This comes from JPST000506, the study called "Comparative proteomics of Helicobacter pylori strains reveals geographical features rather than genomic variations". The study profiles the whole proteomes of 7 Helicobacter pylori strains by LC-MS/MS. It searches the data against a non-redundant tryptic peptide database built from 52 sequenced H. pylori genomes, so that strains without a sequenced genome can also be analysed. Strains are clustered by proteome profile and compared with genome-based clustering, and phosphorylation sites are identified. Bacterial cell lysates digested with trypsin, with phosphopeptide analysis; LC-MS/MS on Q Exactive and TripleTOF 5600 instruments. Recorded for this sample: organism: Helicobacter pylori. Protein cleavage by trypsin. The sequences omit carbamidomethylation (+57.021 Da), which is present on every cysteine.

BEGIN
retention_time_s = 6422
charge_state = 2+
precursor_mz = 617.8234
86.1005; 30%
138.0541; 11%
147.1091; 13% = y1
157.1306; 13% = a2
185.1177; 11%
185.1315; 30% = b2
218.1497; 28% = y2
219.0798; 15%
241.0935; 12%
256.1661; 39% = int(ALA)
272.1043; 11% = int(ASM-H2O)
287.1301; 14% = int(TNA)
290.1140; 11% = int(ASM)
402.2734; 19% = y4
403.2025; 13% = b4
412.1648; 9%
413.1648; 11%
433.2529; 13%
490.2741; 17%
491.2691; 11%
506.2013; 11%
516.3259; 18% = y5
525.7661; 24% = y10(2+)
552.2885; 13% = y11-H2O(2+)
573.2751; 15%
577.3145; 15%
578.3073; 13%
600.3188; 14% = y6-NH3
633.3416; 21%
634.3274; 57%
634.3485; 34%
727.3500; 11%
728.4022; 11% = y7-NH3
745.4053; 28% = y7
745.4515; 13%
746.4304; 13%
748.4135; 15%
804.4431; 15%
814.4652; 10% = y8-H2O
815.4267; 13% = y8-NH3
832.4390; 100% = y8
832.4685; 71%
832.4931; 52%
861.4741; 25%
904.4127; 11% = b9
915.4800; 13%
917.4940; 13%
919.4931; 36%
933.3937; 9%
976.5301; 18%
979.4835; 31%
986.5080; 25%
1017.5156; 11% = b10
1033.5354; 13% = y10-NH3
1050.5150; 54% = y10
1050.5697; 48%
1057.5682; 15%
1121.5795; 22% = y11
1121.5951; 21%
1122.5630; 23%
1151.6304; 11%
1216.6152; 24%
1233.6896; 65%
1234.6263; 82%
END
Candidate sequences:
1. IASMSQTNALAK - confident
Modifications: none
Formula: C51H91N15O18S
Theoretical neutral mass: 1233.6387 Da
Precursor mass error: -5.2 ppm
Bonds covered: 9 of 11
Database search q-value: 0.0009
Source protein: Aconitate hydratase B (acnB, A0A2T6V6T0)
Residues: 137-148
Order not shown by the fragments: S3-M4, Q6-T7